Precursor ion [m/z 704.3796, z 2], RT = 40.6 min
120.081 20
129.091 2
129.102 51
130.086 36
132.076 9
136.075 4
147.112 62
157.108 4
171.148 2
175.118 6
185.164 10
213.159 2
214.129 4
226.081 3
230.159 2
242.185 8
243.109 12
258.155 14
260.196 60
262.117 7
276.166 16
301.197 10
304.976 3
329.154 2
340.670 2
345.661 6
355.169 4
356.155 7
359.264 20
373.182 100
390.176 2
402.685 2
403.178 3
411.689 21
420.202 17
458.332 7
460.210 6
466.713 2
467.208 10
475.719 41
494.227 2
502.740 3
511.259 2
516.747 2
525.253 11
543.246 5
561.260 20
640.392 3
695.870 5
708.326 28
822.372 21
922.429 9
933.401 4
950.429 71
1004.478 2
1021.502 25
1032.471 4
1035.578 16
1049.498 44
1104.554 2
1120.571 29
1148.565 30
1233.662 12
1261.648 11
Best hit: RTN[Deamidated]STFNQVVLK
Reliability: confident, 99%
Modified residues: deamidation on N3; Calculated mass: 1406.7518 Da; Backbone bonds with an ion: 10 of 11; Species: Mus musculus; Residues whose order the peaks leave open: R1-T2
Ions assigned:
| m/z | ion |
|---|---|
| 147.112 | y1 +K |
| 260.196 | y2 +L |
| 359.264 | y3 +V |
| 458.332 | y4 +V |
| 1035.578 | y9 |
| 258.155 | b2 +RT |
| 373.182 | b3 +N[Deamidated] |
| 460.210 | b4 +S |
| 561.260 | b5 +T |
| 708.326 | b6 +F |
| 822.372 | b7 +N |
| 411.689 | b7++ |
| 950.429 | b8 +Q |
| 475.719 | b8++ |
| 1049.498 | b9 +V |
| 525.253 | b9++ |
| 1148.565 | b10 +V |
| 1261.648 | b11 +L |
| 129.102 | y1-H2O |
| 130.086 | y1-NH3 |
| 242.185 | y2-H2O |
| 355.169 | b3-H2O |
| 356.155 | b3-NH3 |
| 543.246 | b5-H2O |
| 345.661 | b6-H2O++ |
| 402.685 | b7-H2O++ |
| 403.178 | b7-NH3++ |
| 933.401 | b8-NH3 |
| 466.713 | b8-H2O++ |
| 467.208 | b8-NH3++ |
| 1032.471 | b9-NH3 |
| 230.159 | a2 |
| 922.429 | a8 |
| 1021.502 | a9 |
| 1120.571 | a10 |
| 1233.662 | a11 |
| 695.870 | parent-NH3++ |
| 185.164 | internal VL-CO |
| 213.159 | internal VL |
| 243.109 | internal NQ |
| 262.117 | internal FN |
| 390.176 | internal FNQ |
| 120.081 | Imm-F |

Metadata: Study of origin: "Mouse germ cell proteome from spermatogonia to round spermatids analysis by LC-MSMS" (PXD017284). The sample is from Mus musculus. Proteins were subjected to digestion with trypsin. The fragmentation method was HCD, and the measurements were made on Q Exactive HF.